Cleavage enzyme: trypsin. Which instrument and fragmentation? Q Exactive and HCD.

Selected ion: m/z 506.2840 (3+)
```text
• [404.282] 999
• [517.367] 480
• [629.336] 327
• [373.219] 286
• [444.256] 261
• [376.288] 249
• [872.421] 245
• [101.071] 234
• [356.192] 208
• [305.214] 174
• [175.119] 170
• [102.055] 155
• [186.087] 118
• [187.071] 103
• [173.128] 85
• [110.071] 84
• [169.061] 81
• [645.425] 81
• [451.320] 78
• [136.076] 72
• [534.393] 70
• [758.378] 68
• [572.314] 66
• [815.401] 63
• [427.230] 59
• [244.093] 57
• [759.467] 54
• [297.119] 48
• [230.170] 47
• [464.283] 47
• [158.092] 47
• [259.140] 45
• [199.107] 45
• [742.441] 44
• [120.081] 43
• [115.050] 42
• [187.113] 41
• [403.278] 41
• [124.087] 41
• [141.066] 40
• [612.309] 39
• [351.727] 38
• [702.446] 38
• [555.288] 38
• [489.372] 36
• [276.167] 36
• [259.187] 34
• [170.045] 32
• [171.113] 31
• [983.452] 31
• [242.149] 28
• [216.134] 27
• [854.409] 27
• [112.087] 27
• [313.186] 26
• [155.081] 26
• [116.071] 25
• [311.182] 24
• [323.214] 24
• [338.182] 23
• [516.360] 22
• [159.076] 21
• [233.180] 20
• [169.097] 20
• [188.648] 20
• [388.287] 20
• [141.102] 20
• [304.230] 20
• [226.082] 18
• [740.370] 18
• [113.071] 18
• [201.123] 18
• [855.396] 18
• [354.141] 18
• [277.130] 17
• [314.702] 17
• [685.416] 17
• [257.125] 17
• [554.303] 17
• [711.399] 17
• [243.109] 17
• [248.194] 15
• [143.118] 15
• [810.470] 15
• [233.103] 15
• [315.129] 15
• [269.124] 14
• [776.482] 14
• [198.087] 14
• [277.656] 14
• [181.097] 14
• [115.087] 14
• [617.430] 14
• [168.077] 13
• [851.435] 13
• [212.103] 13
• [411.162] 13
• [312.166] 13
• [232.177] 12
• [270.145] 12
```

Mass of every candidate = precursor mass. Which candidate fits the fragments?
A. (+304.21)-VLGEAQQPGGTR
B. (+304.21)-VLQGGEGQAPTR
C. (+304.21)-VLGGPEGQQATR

(B)
The b and y ion matches total 4 for A, 15 for B and 4 for C.

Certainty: 99%
Peak identities: 101.071 Imm-Q, 102.055 Imm-E, 112.087 Imm-R-NH3, 115.050 GG internal, 141.102 AP-CO internal, 158.092 y1-NH3, 159.076 GE-CO internal, 169.061 GE-H2O internal, 169.097 AP internal, 171.113 PT-CO internal, 175.119 y1, 181.097 PT-H2O internal, 186.087 QG internal, 187.071 GE internal, 187.113 y3++, 199.107 PT internal, 226.082 GGE-H2O internal, 242.149 LQ internal, 243.109 QGG internal, 244.093 GGE internal, 257.125 GQA internal, 259.140 y2-NH3, 270.145 APT internal, 276.167 y2, 277.656 y5-H2O++, 297.119 EGQ-H2O internal, 305.214 intact tag, 315.129 EGQ internal, 356.192 y3-NH3, 373.219 y3, 376.288 a1, 404.282 b1, 427.230 y4-NH3, 444.256 y4, 489.372 a2, 517.367 b2, 554.303 y5-H2O, 555.288 y5-NH3, 572.314 y5, 612.309 y6-NH3, 617.430 a3, 629.336 y6, 645.425 b3, 685.416 b4-NH3, 702.446 b4, 740.370 y7-H2O, 742.441 b5-NH3, 758.378 y7, 759.467 b5, 815.401 y8, 854.409 y9-H2O, 855.396 y9-NH3, 872.421 y9, 983.452 y10-NH3